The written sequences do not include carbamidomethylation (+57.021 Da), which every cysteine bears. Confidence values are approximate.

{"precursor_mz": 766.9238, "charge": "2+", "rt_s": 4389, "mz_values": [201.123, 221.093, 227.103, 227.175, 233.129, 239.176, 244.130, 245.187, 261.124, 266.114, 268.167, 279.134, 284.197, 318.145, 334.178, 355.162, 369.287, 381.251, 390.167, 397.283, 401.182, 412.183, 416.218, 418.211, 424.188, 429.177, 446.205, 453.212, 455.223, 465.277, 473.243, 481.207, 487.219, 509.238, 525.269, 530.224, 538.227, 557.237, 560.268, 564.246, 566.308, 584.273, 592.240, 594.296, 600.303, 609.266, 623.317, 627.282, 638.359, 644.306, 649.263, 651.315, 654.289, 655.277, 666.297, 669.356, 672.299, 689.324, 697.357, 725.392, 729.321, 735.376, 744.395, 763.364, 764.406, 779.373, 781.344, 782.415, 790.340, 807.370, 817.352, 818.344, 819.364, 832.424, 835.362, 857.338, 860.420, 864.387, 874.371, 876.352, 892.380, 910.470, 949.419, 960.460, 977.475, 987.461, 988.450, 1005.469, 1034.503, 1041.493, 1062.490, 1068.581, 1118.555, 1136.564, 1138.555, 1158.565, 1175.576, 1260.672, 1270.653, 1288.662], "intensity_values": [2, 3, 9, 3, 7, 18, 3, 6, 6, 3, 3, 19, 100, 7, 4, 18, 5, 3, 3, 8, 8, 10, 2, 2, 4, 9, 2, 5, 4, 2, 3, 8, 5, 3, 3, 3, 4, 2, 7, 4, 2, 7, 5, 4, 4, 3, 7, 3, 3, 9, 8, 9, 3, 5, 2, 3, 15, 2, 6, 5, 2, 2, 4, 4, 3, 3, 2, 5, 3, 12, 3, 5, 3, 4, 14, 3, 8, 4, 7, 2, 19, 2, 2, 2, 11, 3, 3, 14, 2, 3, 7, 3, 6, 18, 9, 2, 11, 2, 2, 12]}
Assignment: GLIIPEQGPYYGIL
Estimated probability: 0.99
Modified residues: none | Molecular formula: C74H113N15O20 | Theoretical neutral mass: 1531.8286 Da | Explained intensity: 39% | Bond coverage: 7 of 13 | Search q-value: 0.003 | From protein: Arylphorin (LOC113516268, Q24995) | Residues: 187-200 | Species: Galleria mellonella
Ions assigned:
227.175  y2-H2O
245.187  y2
284.197  b3
318.145  internal GPY
334.178  internal YGI
355.162  internal PEQ
369.287  a4
397.283  b4
412.183  internal PEQG
424.188  internal PYY
446.205  internal QGPY
465.277  y4
481.207  internal GPYY
509.238  internal PEQGP
594.296  internal PYYGI
672.299  internal PEQGPY
725.392  y6
782.415  y7
910.470  y8
1068.581  b10
1118.555  y10-H2O
1136.564  y10
1260.672  a12
1270.653  b12-H2O
1288.662  b12

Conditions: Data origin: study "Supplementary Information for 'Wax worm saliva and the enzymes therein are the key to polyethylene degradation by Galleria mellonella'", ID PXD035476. The origin of the sample is Galleria mellonella. Protease for the digest: trypsin. The experiment used Q Exactive HF as its mass spectrometer.